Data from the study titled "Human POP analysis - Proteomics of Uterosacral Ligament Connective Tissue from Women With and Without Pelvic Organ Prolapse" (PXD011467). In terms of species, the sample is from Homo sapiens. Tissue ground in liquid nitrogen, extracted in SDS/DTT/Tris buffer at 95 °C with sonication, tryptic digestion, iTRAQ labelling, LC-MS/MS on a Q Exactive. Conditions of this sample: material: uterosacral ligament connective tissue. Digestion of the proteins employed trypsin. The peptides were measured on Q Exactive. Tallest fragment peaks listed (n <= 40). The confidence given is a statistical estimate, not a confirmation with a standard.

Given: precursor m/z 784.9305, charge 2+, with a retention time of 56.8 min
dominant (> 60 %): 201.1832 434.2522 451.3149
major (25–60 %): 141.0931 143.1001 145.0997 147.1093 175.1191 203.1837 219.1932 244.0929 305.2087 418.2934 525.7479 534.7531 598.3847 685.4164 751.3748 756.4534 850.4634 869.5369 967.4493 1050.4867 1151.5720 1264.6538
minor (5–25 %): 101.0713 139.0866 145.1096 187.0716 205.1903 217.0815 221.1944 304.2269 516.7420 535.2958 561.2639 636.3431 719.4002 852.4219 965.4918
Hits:
1) [+304.2054]-LWDLTTGTTTR - 99%
Modified residues: an iTRAQ 8-plex tag on the N-terminus
Theoretical neutral mass: 1567.8513 Da
Intensity explained: 15%
Bond coverage: 4 of 10
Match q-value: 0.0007
Protein: Small ribosomal subunit protein RACK1 (RACK1, P63244)
Protein's organism: Homo sapiens
Observed mass: 1567.846 Da
Identified fragments:
b1	418.2934
y8	850.4634
y10	1151.5720
y1	175.1191
y9	965.4918
b3	719.4002
Probably mixed in: [+304.2054]-ETTDTDTADQVIASFK[+304.2054] [z=3] - y1 451.3149, y2 598.3847, y3 685.4164, b4 751.3748, y4 756.4534, b5 852.4219, y5 869.5369, b6 967.4493